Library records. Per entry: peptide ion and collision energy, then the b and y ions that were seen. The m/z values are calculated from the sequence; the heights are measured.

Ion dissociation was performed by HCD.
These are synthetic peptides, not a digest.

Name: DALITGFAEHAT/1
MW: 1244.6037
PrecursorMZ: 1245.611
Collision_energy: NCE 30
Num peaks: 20
120.066 1 y1
187.071 14 b2
300.155 74 b3
328.162 100 y3
413.239 25 b4
457.204 33 y4
514.287 14 b5
528.241 45 y5
571.309 17 b6
675.310 15 y6
718.377 26 b7
732.331 37 y7
789.414 27 b8
833.379 46 y8
918.457 26 b9
946.463 15 y9
1055.516 70 b10
1059.547 5 y10
1126.553 58 b11
1130.584 13 y11

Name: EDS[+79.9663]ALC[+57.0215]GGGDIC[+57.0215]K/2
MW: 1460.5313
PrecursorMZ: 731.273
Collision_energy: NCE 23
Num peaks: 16
147.113 9 y1
245.077 4 b2
307.143 17 y2
420.228 5 y3
433.678 4 y8(2+)
483.112 4 b4
490.220 5 y9(2+)
592.276 6 y5
596.196 7 b5
649.297 14 y6
706.319 67 y7
756.227 5 b6
866.349 100 y8
979.434 26 y9
1050.471 5 y10
1217.469 5 y11

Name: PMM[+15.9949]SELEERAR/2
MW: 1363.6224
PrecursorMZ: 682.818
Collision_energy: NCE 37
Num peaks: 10
175.119 100 y1
229.101 84 b2
246.156 41 y2
376.136 16 b3
387.217 20 y6(2+)
402.257 22 y3
495.254 24 y8(2+)
531.300 45 y4
773.426 23 y6
989.501 21 y8

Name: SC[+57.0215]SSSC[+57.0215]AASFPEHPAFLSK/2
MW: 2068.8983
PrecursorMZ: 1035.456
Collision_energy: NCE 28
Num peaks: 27
147.113 2 y1
234.145 12 y2
248.070 11 b2
335.102 3 b3
347.229 11 y3
422.134 2 b4
494.297 6 y4
565.334 2 y5
662.387 58 y6
669.197 2 b6
740.234 9 b7
799.446 11 y7
811.271 10 b8
824.893 8 y15(2+)
868.409 11 y16(2+)
898.303 3 b9
911.925 17 y17(2+)
918.888 2 b17(2+)
928.489 3 y8
1025.542 100 y9
1045.371 11 b10
1172.610 27 y10
1259.642 41 y11
1330.679 27 y12
1401.716 15 y13
1408.526 16 b13
1561.747 7 y14

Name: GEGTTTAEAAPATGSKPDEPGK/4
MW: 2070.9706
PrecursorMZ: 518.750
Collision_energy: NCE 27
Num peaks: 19
147.113 5 y1
187.071 45 b2
301.187 45 y3
321.658 5 y6(2+)
345.140 10 b4
395.203 35 y12(3+)
430.230 25 y4
508.256 10 y10(2+)
543.775 5 y11(2+)
592.301 100 y12(2+)
618.273 5 b7
627.820 20 y13(2+)
642.309 20 y6
663.338 20 y14(2+)
727.860 20 y15(2+)
747.316 35 b8
763.378 10 y16(2+)
818.353 45 b9
889.390 5 b10

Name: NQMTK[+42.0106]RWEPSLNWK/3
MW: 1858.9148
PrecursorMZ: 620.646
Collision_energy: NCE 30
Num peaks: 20
147.113 8 y1
243.109 31 b2
333.192 11 y2
372.706 20 y6(2+)
374.149 7 b3
447.235 9 y3
494.245 1 b7(2+)
558.766 3 b8(2+)
560.319 5 y4
608.317 10 y9(2+)
647.351 7 y5
693.370 11 y10(2+)
743.894 51 y11(2+)
744.404 100 y6
801.404 5 b6
809.414 88 y12(2+)
873.446 6 y7
987.483 3 b7
1059.526 4 y8
1116.526 4 b8

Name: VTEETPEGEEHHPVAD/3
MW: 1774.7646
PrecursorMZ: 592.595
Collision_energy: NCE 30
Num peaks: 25
134.045 13 y1
201.123 46 b2
205.082 15 y2
330.166 2 b3
401.203 31 y4
459.209 4 b4
495.717 6 y9(2+)
538.262 7 y5
560.239 7 y10(2+)
608.765 100 y11(2+)
659.289 40 y12(2+)
675.321 7 y6
723.810 20 y13(2+)
736.818 6 b13(2+)
786.352 4 b7
788.332 35 y14(2+)
804.363 6 y7
838.855 32 y15(2+)
933.406 2 y8
990.428 14 y9
1101.458 1 b10
1119.470 5 y10
1216.523 38 y11
1317.571 5 y12
1446.613 1 y13

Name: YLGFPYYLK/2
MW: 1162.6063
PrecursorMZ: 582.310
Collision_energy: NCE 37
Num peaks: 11
147.113 39 y1
260.197 28 y2
277.155 50 b2
334.176 30 b3
423.260 50 y3
586.324 7 y4
683.376 100 y5
741.361 14 b6
830.445 7 y6
887.466 51 y7
1000.550 14 y8

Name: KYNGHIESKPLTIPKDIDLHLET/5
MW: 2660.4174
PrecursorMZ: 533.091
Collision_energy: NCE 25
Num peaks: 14
120.066 100 y1
136.074 25 immonium Y
423.231 50 b11(3+)
494.609 50 b13(3+)
590.814 100 y10(2+)
600.289 50 b5
612.335 25 y5
634.343 100 b11(2+)
650.358 25 y17(3+)
684.037 25 b18(3+)
688.053 50 y18(3+)
697.880 50 y12(2+)
727.362 75 y6
741.409 50 b13(2+)

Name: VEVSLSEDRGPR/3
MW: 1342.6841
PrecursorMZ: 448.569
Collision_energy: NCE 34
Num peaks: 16
175.119 6 y1
229.118 35 b2
243.151 36 y4(2+)
272.172 2 y2
300.664 11 y5(2+)
329.193 9 y3
365.186 1 y6(2+)
408.702 9 y7(2+)
465.244 11 y8(2+)
485.294 8 y4
508.760 57 y9(2+)
558.294 100 y10(2+)
600.321 1 y5
622.815 43 y11(2+)
816.396 3 y7
1016.512 1 y9

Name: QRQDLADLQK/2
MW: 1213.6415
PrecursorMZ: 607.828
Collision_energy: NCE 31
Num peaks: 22
147.113 31 y1
275.171 17 y2
285.167 4 b2
321.172 3 b5(2+)
356.690 2 b6(2+)
388.255 29 y3
413.226 2 b3
414.204 25 b7(2+)
470.746 6 b8(2+)
503.282 7 y4
528.253 20 b4
534.775 4 b9(2+)
543.799 1 y9(2+)
574.320 5 y5
641.337 11 b5
687.404 9 y6
712.374 15 b6
802.430 1 y7
827.401 100 b7
930.489 2 y8
940.485 40 b8
1068.543 28 b9